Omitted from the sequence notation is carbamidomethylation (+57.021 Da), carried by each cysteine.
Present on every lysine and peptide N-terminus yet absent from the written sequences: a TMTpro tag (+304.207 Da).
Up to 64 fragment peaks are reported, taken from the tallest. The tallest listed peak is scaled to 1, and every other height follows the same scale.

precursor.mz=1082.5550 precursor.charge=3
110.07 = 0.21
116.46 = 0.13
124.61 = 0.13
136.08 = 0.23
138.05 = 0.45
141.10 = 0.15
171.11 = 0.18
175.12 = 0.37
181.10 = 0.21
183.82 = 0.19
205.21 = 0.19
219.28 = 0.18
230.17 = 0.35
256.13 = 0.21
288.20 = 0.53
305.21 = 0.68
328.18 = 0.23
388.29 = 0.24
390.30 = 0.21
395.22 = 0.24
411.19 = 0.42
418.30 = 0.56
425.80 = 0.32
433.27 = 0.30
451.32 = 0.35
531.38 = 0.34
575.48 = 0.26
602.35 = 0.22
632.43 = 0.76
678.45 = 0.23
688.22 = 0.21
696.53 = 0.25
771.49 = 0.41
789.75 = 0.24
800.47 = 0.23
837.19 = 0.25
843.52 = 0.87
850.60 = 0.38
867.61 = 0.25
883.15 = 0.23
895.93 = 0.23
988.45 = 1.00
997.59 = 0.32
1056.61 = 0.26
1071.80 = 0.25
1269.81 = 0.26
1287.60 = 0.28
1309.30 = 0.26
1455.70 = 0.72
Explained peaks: y1 (175.12), y2 (288.20), y8 (988.45), y11 (1287.60), y13 (1455.70), b1 (418.30), b2 (531.38), b3 (632.43), b5 (843.52), b7 (997.59), a1 (390.30), internal-SPA (256.13), imm. Y (136.08), cleaved tag (305.21)
Potential peptides:
  LLTPNPGYGTQVGTSPAPTTPTEEEDLR (prob. 90%)
Monoisotopic mass: 3244.6424 Da
Mass error: +0.2 ppm
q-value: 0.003
Organism: Mus musculus
Measured neutral mass: 3244.643 Da
Residues the ladder does not order: P4-N5, P6-G7, Y8-S15, P16-A17, P18-T20, P21-D26

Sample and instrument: The biological source of the sample is Mus musculus. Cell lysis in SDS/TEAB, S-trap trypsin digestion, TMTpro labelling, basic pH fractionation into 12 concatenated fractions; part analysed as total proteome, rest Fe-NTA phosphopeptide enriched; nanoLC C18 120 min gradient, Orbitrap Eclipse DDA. The proteins were cleaved with trypsin.